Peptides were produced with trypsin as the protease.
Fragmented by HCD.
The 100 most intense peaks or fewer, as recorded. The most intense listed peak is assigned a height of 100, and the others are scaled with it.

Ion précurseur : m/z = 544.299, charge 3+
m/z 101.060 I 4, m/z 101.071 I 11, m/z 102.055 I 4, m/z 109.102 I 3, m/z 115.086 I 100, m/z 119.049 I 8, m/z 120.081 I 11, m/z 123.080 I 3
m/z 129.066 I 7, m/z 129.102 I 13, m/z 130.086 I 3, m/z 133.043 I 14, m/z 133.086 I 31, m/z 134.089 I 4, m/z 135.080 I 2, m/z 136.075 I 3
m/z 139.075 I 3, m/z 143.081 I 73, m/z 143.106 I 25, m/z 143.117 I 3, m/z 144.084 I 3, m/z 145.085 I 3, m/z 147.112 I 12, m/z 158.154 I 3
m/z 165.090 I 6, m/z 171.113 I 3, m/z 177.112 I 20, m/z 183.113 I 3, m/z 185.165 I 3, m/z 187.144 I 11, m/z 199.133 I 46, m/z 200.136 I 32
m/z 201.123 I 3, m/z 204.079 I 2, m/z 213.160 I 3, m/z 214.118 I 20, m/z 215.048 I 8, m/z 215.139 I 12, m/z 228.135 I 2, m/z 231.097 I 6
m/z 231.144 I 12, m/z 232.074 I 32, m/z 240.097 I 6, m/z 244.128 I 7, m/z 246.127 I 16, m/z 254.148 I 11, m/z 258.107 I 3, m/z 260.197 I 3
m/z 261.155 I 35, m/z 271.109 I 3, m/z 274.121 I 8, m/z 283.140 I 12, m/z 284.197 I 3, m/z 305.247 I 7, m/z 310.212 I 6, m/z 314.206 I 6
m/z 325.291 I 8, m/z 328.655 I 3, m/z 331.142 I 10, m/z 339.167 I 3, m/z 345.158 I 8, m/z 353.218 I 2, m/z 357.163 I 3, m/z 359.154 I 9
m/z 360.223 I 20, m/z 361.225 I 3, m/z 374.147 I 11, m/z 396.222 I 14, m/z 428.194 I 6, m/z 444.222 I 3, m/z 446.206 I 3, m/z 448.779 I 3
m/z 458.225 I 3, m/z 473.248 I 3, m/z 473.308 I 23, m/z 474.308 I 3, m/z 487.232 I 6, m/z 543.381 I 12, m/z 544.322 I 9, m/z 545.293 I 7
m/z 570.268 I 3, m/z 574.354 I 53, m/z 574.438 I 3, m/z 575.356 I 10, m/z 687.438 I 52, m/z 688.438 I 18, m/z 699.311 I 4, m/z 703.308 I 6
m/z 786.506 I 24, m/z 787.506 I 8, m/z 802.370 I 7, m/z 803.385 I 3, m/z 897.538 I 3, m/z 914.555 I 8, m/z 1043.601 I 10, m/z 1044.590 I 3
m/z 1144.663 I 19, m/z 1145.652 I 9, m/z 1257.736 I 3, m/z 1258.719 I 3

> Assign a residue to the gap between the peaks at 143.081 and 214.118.
The step is 71.037; alanine (A) has residue mass 71.037 and matches it.

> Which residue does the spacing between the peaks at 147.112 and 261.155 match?
The residue matching the gap of 114.043 is asparagine (N), residue mass 114.043.

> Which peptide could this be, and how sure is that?
1. [Carbamyl]-VAC[Carbamidomethyl]ITEQVLTLVNK (confidence 0.99)

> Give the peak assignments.
101.07 → imm(Q)
102.06 → imm(E)
115.09 → a1
129.10 → y1-H2O
130.09 → y1-NH3
133.04 → imm(C(cam))
143.08 → b1
144.08 → b1 M+1
147.11 → y1
185.17 → internal VL-CO
187.14 → internal IT-CO
204.08 → internal AC[Carbamidomethyl]-CO
213.16 → internal VL
214.12 → b2
215.14 → internal IT
228.14 → internal QV
231.10 → internal TE
232.07 → internal AC[Carbamidomethyl]
240.10 → internal EQ-H2O
244.13 → y2-NH3
246.13 → internal C[Carbamidomethyl]I-CO
258.11 → internal EQ
261.16 → y2
274.12 → internal C[Carbamidomethyl]I
314.21 → internal VLT
345.16 → internal AC[Carbamidomethyl]I
359.15 → internal TEQ
360.22 → y3
361.23 → y3 M+1
374.15 → b3
446.21 → internal AC[Carbamidomethyl]IT
448.78 → y8-H2O++
458.23 → internal TEQV
473.31 → y4
474.31 → y4 M+1
487.23 → b4
570.27 → b5-H2O
574.35 → y5
575.36 → y5 M+1
687.44 → y6
688.44 → y6 M+1
699.31 → b6-H2O
786.51 → y7
787.51 → y7 M+1
897.54 → y8-NH3
914.56 → y8
1043.60 → y9
1144.66 → y10
1257.74 → y11